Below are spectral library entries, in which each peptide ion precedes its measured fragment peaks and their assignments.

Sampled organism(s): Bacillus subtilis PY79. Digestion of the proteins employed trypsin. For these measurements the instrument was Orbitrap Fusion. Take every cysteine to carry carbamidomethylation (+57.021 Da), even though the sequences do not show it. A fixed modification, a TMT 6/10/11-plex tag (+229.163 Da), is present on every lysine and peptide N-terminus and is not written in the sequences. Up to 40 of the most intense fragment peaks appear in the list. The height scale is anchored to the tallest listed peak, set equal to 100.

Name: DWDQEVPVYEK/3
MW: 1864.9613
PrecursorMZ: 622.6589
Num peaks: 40
102.055 11 imm. E
110.072 9
136.076 14 imm. Y
169.134 24 int(VP-CO)
175.119 9
197.129 11 int(VP)
230.171 36 tag ion
259.267 100
274.188 11
293.089 6
345.198 14 b(1)+
364.163 10
376.277 82 y(1)+
475.346 30
505.320 24 y(2)+
531.278 7 b(2)+
586.377 13
604.389 17
646.304 56 b(3)+
663.332 10
668.384 58 y(3)+
671.395 6
746.369 7 a(4)+
767.453 18 y(4)+
774.364 34 b(4)+
775.338 13
785.469 6
786.457 8
789.469 14
864.505 52 y(5)+
875.412 28 a(5)+
882.518 16
903.408 78 b(5)+
974.479 8 a(6)+
979.570 6
1002.475 11 b(6)+
1031.493 10
1274.665 6
1472.730 7
1601.775 7
Confidence: firm, 99%